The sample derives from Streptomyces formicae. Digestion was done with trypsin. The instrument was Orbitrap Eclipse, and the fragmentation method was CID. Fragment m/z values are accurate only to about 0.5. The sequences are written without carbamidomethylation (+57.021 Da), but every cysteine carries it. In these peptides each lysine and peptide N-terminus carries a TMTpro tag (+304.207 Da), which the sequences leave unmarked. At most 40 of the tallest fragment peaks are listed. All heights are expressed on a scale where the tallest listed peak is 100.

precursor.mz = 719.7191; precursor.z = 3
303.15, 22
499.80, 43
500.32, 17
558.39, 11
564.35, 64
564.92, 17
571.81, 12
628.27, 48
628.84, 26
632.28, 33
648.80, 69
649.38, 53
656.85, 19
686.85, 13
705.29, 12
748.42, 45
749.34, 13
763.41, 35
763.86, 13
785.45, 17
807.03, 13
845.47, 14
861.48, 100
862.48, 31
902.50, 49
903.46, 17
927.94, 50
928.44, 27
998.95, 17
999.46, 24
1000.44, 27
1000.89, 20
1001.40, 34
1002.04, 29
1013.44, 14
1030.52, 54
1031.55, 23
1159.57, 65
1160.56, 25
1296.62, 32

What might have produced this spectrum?
ALCVIHEQGNVSLEQR (secure)

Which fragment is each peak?
303.15 y2
499.80 b6²⁺
564.35 b7²⁺
628.27 b8²⁺
632.28 y5
648.80 y11²⁺
649.38 b3
656.85 b9²⁺
748.42 b4
749.34 b4 13C
763.41 b11²⁺
807.03 b12²⁺
845.47 y7
861.48 b5
862.48 b5 13C
902.50 y8
903.46 y8 13C
927.94 b14²⁺
1013.44 y9-NH3
1030.52 y9
1031.55 y9 13C
1159.57 y10
1160.56 y10 13C
1296.62 y11

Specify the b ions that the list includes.
b3, b4, b5, b6, b7, b8, b9, b11, b12 and b14.

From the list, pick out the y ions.
y2, y5, y7, y8, y9, y10 and y11.

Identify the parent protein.
Inositol transport system sugar-binding protein (KY5_6625, A0A291QJM0), residues 172 to 187.